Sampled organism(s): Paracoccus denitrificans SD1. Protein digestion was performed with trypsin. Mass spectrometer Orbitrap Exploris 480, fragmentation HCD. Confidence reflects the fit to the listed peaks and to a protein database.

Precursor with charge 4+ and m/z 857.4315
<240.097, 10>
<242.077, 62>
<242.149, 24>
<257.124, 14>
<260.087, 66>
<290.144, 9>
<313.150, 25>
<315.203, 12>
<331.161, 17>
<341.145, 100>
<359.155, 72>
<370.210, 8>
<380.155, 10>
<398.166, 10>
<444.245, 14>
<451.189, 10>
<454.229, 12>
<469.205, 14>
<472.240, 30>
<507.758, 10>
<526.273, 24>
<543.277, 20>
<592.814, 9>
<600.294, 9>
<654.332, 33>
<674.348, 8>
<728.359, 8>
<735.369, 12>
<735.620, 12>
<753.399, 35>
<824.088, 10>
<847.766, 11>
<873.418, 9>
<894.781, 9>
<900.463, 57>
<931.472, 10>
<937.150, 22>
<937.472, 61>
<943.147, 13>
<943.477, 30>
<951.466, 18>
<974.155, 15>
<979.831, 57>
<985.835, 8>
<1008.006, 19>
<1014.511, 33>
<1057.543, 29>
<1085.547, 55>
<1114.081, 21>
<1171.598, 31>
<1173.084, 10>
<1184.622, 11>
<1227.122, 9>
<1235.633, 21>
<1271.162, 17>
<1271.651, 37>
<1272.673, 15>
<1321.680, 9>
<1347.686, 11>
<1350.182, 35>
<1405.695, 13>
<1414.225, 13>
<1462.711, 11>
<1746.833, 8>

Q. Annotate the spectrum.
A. y2 +DR (290.144) | y4 +HV (526.273) | y5 +Q (654.332) | y6 +V (753.399) | y7 +F (900.463) | y8 +N (1014.511) | y8^2 (507.758) | y9 +A (1085.547) | y9^2 (543.277) | y10 +V (1184.622) | y10^2 (592.814) | y11 +Y (1347.686) | y11^2 (674.348) | y12 +D (1462.711) | y15^2 +PAD (873.418) | y16^2 +R (951.466) | y17^2 +L (1008.006) | y18^2 +V (1057.543) | y19^2 +I (1114.081) | y21^2 +QD (1235.633) | y21^3 (824.088) | y22^2 +A (1271.162) | y22^3 (847.766) | y23^2 +T (1321.680) | y24^2 +G (1350.182) | y25^2 +Q (1414.225) | y25^3 (943.147) | y26^3 +Q (985.835) | b3 +DGS (260.087) | b4 +V (359.155) | b5 +I (472.240) | b6 +Q (600.294) | b7 +Q (728.359) | b22^2 (1171.598) | y21-NH3^2 (1227.122) | y25-NH3^2 (1405.695) | b3-H2O (242.077) | b4-H2O (341.145) | b5-H2O (454.229) | a4 (331.161) | a5 (444.245) | IQ internal (242.149) | QQ internal (257.124) | IQQ internal (370.210) | y25^3+i (943.477)

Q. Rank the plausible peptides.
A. DGSVIQQGTAQDIVLRPADDYVANFVQHVDR, 99%